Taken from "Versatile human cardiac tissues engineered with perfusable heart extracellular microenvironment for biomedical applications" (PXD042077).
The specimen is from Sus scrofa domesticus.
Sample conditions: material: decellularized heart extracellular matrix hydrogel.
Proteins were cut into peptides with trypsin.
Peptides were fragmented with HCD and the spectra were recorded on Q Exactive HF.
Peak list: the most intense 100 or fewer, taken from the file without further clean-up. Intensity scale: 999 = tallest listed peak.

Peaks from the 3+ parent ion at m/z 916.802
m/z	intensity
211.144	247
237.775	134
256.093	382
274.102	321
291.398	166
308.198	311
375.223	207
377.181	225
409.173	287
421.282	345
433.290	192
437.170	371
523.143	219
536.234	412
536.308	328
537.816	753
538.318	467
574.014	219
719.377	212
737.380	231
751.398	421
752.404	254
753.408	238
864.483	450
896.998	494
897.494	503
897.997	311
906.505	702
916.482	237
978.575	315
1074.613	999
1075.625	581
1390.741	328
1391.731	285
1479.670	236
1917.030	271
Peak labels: 375.223 y3, 751.398 y6, 864.483 y7, 1074.613 y9, 537.816 y9^2+, 1390.741 y13, 274.102 b3, 437.170 b4, 536.234 b5, 896.998 y17-H2O^2+, 256.093 b3-H2O, 409.173 a4, 211.144 internal-PI, 308.198 internal-PPI, 377.181 internal-NYV, 421.282 internal-PPII, 536.308 internal-PPIID, 538.318 y9^2+ isotope, 752.404 y6 isotope, 753.408 y6 2nd isotope, 897.494 y17-H2O^2+ isotope, 897.997 y17-H2O^2+ 2nd isotope, 1075.625 y9 isotope
Possible sequences: {"N[Deamidated]SAYVTWDPPIIDGGSPIINYVVEK": "90%"}
Elemental formula: C127H190N28O40
Explained intensity: 73%
Bond coverage: 8 of 24
Observed mass: 2747.384 Da
Residues the ladder does not order: N1-A3, T6-I12, D13-S16, P17-I18, N20-V22, V23-K25